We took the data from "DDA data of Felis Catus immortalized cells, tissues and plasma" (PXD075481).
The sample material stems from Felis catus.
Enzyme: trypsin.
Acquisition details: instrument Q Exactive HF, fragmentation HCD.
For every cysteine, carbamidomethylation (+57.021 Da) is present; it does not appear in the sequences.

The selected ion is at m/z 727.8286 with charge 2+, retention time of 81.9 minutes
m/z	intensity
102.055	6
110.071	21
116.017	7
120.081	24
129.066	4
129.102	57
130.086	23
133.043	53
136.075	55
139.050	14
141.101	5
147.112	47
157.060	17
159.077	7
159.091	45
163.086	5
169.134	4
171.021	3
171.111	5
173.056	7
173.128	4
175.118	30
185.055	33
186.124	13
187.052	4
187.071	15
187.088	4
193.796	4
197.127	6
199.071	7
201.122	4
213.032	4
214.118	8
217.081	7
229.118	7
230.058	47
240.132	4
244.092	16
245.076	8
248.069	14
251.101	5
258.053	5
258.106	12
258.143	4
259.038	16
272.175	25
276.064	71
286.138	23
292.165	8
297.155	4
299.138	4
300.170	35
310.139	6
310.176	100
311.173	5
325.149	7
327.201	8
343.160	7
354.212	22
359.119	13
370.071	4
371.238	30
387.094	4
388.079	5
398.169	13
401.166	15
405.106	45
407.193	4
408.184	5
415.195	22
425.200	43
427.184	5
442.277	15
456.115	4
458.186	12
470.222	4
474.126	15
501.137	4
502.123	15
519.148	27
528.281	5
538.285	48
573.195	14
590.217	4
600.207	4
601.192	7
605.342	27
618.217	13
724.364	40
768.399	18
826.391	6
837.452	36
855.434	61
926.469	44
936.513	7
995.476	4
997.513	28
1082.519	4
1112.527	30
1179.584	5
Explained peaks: 102.055 immonium E, 129.102 y1-H2O, 130.086 y1-NH3, 133.043 a1, 136.075 immonium Y, 147.112 y1, 159.091 immonium W, 186.124 internal-NV-CO, 201.122 internal-LD-CO, 214.118 internal-NV, 217.081 internal-DE-CO, 229.118 internal-LD, 244.092 internal-EN, 245.076 internal-DE, 248.069 a2, 258.053 b2-H2O, 272.175 internal-LW-CO, 276.064 b2, 292.165 y2-H2O, 300.170 internal-LW, 310.176 y2, 325.149 internal-ENV-H2O, 327.201 internal-NVL, 343.160 internal-ENV, 359.119 internal-DEN, 387.094 b3-H2O, 405.106 b3, 407.193 y3-H2O, 415.195 internal-WLD, 425.200 y3, 458.186 internal-DENV, 501.137 b4-H2O, 502.123 b4-NH3, 519.148 b4, 528.281 internal-LWLD, 538.285 y4, 590.217 a5, 600.207 b5-H2O, 601.192 b5-NH3, 618.217 b5, 724.364 y5, 837.452 y6, 936.513 y7
Best hit: CDENVLWLDYK [0.99]
Chemical formula: C65H95N15O21S | Precursor error: -8.3 ppm | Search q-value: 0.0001 | From protein: Pyruvate kinase PKM (PKM, P11979) | Taxon: Felis catus | Precursor neutral mass: 1453.643 Da | Order not shown by the fragments: C1-D2